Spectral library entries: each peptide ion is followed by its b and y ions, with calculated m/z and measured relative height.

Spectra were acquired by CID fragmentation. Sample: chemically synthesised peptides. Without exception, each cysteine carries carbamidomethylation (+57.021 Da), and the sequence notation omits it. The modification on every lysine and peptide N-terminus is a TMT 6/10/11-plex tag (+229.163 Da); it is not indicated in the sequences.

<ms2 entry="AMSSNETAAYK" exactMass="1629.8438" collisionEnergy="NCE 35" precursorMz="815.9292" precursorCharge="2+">
<peaks>
  <peak mz="539.34" intensity="100" ion="y2"/>
  <peak mz="782.46" intensity="91" ion="y5"/>
  <peak mz="1092.52" intensity="82" ion="b9"/>
  <peak mz="376.28" intensity="78" ion="y1"/>
  <peak mz="610.38" intensity="78" ion="y3"/>
  <peak mz="849.40" intensity="77" ion="b6"/>
  <peak mz="1199.61" intensity="65" ion="y9"/>
  <peak mz="681.41" intensity="58" ion="y4"/>
  <peak mz="1021.48" intensity="57" ion="b8"/>
  <peak mz="432.25" intensity="54" ion="b2"/>
  <peak mz="301.21" intensity="47" ion="b1"/>
  <peak mz="1255.58" intensity="47" ion="b10"/>
  <peak mz="1330.65" intensity="47" ion="y10"/>
  <peak mz="950.45" intensity="44" ion="b7"/>
  <peak mz="1112.58" intensity="41" ion="y8"/>
  <peak mz="519.28" intensity="38" ion="b3"/>
  <peak mz="720.35" intensity="38" ion="b5"/>
  <peak mz="1025.55" intensity="32" ion="y7"/>
  <peak mz="911.50" intensity="29" ion="y6"/>
  <peak mz="606.31" intensity="24" ion="b4"/>
  <peak mz="456.26" intensity="1" ion="y6^2"/>
</peaks>
</ms2>

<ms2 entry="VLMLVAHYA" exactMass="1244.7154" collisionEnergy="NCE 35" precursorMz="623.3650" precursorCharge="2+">
<peaks>
  <peak mz="578.84" intensity="100" ion="b8^2"/>
  <peak mz="856.55" intensity="82" ion="b6"/>
  <peak mz="497.31" intensity="70" ion="b7^2"/>
  <peak mz="785.52" intensity="26" ion="b5"/>
  <peak mz="686.45" intensity="15" ion="b4"/>
  <peak mz="390.18" intensity="12" ion="y3"/>
  <peak mz="329.24" intensity="7" ion="b1"/>
  <peak mz="461.21" intensity="6" ion="y4"/>
  <peak mz="573.36" intensity="5" ion="b3"/>
  <peak mz="993.61" intensity="5" ion="b7"/>
  <peak mz="253.12" intensity="4" ion="y2"/>
  <peak mz="442.32" intensity="2" ion="b2"/>
  <peak mz="560.28" intensity="2" ion="y5"/>
  <peak mz="231.11" intensity="1" ion="y4^2"/>
  <peak mz="917.49" intensity="1" ion="y8"/>
</peaks>
</ms2>

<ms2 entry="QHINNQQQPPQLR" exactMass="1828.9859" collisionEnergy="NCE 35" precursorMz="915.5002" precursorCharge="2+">
<peaks>
  <peak mz="610.37" intensity="100" ion="y5"/>
  <peak mz="1220.63" intensity="80" ion="b8"/>
  <peak mz="1222.63" intensity="44" ion="y10"/>
  <peak mz="1472.77" intensity="27" ion="y12"/>
  <peak mz="495.29" intensity="23" ion="b2"/>
  <peak mz="611.82" intensity="21" ion="y10^2"/>
  <peak mz="1092.57" intensity="20" ion="b7"/>
  <peak mz="1335.71" intensity="19" ion="y11"/>
  <peak mz="608.37" intensity="18" ion="b3"/>
  <peak mz="736.89" intensity="17" ion="y12^2"/>
  <peak mz="358.23" intensity="15" ion="b1"/>
  <peak mz="1108.59" intensity="15" ion="y9"/>
  <peak mz="738.43" intensity="14" ion="y6"/>
  <peak mz="866.48" intensity="14" ion="y7"/>
  <peak mz="722.41" intensity="13" ion="b4"/>
  <peak mz="836.46" intensity="13" ion="b5"/>
  <peak mz="964.52" intensity="12" ion="b6"/>
  <peak mz="994.54" intensity="8" ion="y8"/>
  <peak mz="1655.88" intensity="8" ion="b12"/>
  <peak mz="513.31" intensity="5" ion="y4"/>
  <peak mz="828.44" intensity="5" ion="b12^2"/>
  <peak mz="1317.69" intensity="3" ion="b9"/>
  <peak mz="546.79" intensity="2" ion="b7^2"/>
  <peak mz="288.20" intensity="1" ion="y2"/>
  <peak mz="771.90" intensity="1" ion="b11^2"/>
  <peak mz="1542.80" intensity="1" ion="b11"/>
</peaks>
</ms2>

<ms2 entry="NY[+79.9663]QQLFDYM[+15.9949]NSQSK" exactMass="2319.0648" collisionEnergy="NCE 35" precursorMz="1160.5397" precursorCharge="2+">
<peaks>
  <peak mz="1218.54" intensity="100" ion="b7"/>
  <peak mz="1102.54" intensity="89" ion="y7"/>
  <peak mz="1103.51" intensity="85" ion="b6"/>
  <peak mz="956.44" intensity="26" ion="b5"/>
  <peak mz="843.36" intensity="18" ion="b4"/>
  <peak mz="1217.57" intensity="18" ion="y8"/>
  <peak mz="1364.64" intensity="14" ion="y9"/>
  <peak mz="792.44" intensity="13" ion="y5"/>
  <peak mz="1381.60" intensity="12" ion="b8"/>
  <peak mz="376.28" intensity="10" ion="y1"/>
  <peak mz="463.31" intensity="10" ion="y2"/>
  <peak mz="678.40" intensity="10" ion="y4"/>
  <peak mz="715.30" intensity="10" ion="b3"/>
  <peak mz="939.48" intensity="8" ion="y6"/>
  <peak mz="587.24" intensity="6" ion="b2"/>
  <peak mz="1477.72" intensity="6" ion="y10"/>
  <peak mz="591.37" intensity="5" ion="y3"/>
  <peak mz="867.42" intensity="5" ion="y12^2"/>
  <peak mz="1528.64" intensity="4" ion="b9"/>
  <peak mz="1642.68" intensity="4" ion="b10"/>
  <peak mz="344.21" intensity="2" ion="b1"/>
  <peak mz="1605.78" intensity="2" ion="y11"/>
  <peak mz="1733.84" intensity="2" ion="y12"/>
  <peak mz="803.39" intensity="1" ion="y11^2"/>
  <peak mz="1857.77" intensity="1" ion="b12"/>
  <peak mz="1976.87" intensity="1" ion="y13"/>
</peaks>
</ms2>